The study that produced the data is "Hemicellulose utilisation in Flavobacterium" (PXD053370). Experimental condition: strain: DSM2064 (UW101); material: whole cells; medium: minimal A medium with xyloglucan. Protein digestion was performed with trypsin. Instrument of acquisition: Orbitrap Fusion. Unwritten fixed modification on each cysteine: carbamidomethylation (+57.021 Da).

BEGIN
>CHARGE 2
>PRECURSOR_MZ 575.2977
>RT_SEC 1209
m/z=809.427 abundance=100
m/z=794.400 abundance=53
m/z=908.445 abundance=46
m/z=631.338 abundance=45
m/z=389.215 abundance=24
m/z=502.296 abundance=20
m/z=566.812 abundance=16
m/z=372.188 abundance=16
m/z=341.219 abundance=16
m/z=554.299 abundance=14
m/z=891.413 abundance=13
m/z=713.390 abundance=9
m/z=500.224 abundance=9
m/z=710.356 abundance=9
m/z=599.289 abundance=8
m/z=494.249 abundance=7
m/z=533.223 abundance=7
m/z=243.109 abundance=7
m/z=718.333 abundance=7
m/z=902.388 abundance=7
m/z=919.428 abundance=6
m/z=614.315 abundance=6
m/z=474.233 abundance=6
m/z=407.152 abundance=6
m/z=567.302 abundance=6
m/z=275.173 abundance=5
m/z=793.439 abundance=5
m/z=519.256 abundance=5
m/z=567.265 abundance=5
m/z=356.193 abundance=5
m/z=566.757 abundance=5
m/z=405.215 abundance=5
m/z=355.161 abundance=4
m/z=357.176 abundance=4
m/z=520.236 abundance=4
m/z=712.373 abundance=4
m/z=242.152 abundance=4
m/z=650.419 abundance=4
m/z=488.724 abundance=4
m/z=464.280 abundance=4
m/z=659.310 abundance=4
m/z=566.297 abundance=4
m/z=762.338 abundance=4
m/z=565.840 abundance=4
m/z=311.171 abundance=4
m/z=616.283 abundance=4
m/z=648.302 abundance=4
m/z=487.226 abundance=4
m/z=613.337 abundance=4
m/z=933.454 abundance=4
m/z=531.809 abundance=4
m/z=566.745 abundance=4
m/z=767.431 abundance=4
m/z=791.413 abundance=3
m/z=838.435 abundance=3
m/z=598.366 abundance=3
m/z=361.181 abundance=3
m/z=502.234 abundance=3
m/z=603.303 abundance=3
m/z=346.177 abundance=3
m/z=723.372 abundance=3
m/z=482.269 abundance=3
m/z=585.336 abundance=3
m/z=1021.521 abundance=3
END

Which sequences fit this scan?
AGLNYEINQK
Match probability: 0.99

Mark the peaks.
794.400 = y6, 908.445 = y7, 631.338 = y5, 389.215 = y3, 502.296 = y4, 372.188 = y3-NH3, 891.413 = y7-NH3, 243.109 = int(NQ), 614.315 = y5-NH3, 407.152 = int(NYE), 275.173 = y2, 519.256 = b5, 356.193 = b4, 357.176 = int(EIN), 242.152 = b3, 566.297 = prec-H2O(2+), 648.302 = b6, 613.337 = y5-H2O, 502.234 = b5-NH3, 1021.521 = y8
Looks chimeric with: SHFQPIVPPK, charge 2, m/z 575.32; its peaks: 341.219 = y3, 500.224 = b4, 650.419 = y6, 710.356 = b6, 809.427 = b7